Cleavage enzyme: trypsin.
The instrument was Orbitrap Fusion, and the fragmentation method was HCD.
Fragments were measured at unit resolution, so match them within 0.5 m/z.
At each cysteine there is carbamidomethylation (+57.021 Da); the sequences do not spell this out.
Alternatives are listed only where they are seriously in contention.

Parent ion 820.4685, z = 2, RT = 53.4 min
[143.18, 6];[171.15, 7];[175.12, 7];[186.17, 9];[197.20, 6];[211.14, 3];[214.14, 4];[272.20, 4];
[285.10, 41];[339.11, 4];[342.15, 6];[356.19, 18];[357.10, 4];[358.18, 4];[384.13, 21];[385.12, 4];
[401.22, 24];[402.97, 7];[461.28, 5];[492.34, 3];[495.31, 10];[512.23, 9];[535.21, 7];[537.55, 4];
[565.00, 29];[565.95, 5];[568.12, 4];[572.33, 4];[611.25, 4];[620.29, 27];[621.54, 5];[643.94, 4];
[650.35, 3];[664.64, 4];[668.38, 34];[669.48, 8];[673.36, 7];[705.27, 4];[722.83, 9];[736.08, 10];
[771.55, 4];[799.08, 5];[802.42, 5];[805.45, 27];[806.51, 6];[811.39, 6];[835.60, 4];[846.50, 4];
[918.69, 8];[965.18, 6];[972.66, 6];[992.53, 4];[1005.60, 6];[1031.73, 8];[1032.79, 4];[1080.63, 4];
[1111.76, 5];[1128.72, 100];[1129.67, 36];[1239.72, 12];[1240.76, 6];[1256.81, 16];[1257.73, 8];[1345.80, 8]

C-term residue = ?
R (arginine).

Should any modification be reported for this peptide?
The answer is no.

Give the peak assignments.
a2 at 143.18, b2 at 171.15, y1 at 175.12, b3 at 285.10, a4 at 356.19, b4 or y3-NH3 at 384.13, y3 at 401.22, b5-NH3 at 495.31, b5 at 512.23, y10++ at 565.00, y6-H2O at 650.35, y6 at 668.38, y6 iso1 at 669.48, b7-NH3 at 705.27, y7 at 805.45, y7 iso1 at 806.51, b8 at 835.60, y8 at 918.69, b9 at 972.66, y9 at 1031.73, y9 iso1 at 1032.79, y10-NH3 at 1111.76, y10 at 1128.72, y10 iso1 at 1129.67, b12 at 1239.72, b12 iso1 at 1240.76, y11 at 1256.81, y11 iso1 at 1257.73

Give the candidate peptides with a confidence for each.
GINVQPIIHPAVPER (prob. 99%)

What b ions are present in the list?
b2, b3, b5, b8, b9 and b12.

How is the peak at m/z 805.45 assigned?
The ion y7 gives the peak at m/z 805.45; it corresponds to the last 7 residues (HPAVPER), charge 1+.

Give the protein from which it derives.
8-amino-7-oxononanoate synthase (rkpG, A0A1S1P5A9), residues 396 to 410.

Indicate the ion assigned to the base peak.
m/z 1128.72 is due to y10, that is, the last 10 residues (PIIHPAVPER), charge 1+.